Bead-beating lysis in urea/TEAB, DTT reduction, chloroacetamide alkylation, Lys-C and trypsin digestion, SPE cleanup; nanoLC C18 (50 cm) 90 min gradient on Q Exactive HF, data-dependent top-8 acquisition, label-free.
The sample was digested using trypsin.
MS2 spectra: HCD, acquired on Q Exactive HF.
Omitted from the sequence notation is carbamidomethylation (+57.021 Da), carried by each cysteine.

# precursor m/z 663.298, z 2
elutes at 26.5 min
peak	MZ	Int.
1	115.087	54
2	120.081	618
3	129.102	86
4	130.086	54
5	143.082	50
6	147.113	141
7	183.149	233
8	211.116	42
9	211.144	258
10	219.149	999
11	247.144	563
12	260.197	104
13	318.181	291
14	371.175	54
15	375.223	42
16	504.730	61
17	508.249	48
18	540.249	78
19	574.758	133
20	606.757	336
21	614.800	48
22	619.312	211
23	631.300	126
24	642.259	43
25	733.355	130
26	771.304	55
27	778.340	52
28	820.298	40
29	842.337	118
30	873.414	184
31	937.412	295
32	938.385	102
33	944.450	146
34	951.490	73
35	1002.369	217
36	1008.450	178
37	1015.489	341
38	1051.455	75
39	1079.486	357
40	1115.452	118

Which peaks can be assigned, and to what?
129.10 [y1-H2O], 130.09 [y1-NH3], 147.11 [y1], 183.15 [a2], 211.14 [b2], 371.18 [internal PLC], 574.76 [y10-CH4SO 2+], 606.76 [y10 2+], 631.30 [p-CH4SO 2+], 642.26 [y5], 771.30 [y6], 778.34 [y7-CH4SO], 842.34 [y7], 1002.37 [y8], 1051.46 [y9-CH4SO], 1115.45 [y9]

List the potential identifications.
LPLCAEM[Oxidation]CSTK [0.99]
Likely interfering peptide: FVAAGM[Oxidation]NPM[Oxidation]DLK (2+), giving 247.14 [b2], 260.20 [y2], 318.18 [b3], 375.22 [y3], 619.31 [y5], 733.36 [y6], 937.41 [y8], 1008.45 [y9], 1079.49 [y10]